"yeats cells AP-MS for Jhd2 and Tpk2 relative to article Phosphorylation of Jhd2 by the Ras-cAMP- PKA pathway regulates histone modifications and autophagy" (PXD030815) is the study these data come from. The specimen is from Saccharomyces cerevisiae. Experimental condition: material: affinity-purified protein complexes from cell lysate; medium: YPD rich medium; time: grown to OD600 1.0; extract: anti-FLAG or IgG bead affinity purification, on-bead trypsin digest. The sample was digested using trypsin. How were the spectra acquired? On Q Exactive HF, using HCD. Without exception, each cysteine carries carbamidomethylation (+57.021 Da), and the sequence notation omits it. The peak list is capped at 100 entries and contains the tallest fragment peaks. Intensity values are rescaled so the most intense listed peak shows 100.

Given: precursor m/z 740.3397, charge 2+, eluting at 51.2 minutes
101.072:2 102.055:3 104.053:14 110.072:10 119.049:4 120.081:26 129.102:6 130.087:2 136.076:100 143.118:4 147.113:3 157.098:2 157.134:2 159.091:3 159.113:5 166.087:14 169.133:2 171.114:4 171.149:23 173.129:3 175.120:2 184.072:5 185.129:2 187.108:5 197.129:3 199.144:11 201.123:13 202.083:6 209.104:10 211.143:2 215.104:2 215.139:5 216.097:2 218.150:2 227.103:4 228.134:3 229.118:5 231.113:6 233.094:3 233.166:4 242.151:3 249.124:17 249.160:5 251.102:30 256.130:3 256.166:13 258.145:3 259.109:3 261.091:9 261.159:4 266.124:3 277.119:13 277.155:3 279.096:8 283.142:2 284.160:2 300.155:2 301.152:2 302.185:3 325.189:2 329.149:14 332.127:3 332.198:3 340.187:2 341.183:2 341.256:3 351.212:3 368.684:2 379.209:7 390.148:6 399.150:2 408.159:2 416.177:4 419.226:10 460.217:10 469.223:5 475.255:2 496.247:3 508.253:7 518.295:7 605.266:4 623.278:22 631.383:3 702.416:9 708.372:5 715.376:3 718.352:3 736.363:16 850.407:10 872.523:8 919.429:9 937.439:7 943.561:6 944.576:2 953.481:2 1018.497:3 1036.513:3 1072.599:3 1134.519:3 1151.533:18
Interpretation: HAGIEDINSVDYF (secure, 99%)
Modified residues: none | Chemical formula: C66H94N16O23 | Calculated monoisotopic mass: 1478.6678 Da | Share of listed intensity explained: 60% | Bond coverage: 11 of 12 | Protein match: Acetyl-CoA acetyltransferase (ERG10, P41338) | Position in protein: 307-319 | Measured neutral mass: 1478.665 Da | Cleavage: one end was not made by the enzyme | Residues whose order the peaks leave open: H1-A2
Identified fragments:
166.087	y1
329.149	y2
209.104	b2
266.124	b3
379.209	b4
508.253	b5
623.278	b6
736.363	b7
368.684	b7++
850.407	b8
937.439	b9
469.223	b9++
1036.513	b10
1151.533	b11
605.266	b6-H2O
718.352	b7-H2O
919.429	b9-H2O
460.217	b9-H2O++
1018.497	b10-H2O
351.212	a4
708.372	a7
143.118	internal GI-CO
159.113	internal SV-CO
171.114	internal GI
184.072	internal NS-H2O
187.108	internal SV
201.123	internal DI-CO
202.083	internal NS
215.104	internal VD
228.134	internal IN
229.118	internal DI
242.151	internal AGI
251.102	internal DY-CO
279.096	internal DY
283.142	internal NSV-H2O
300.155	internal GIE
301.152	internal NSV
416.177	internal NSVD
102.055	imm E
110.072	imm H
120.081	imm F
136.076	imm Y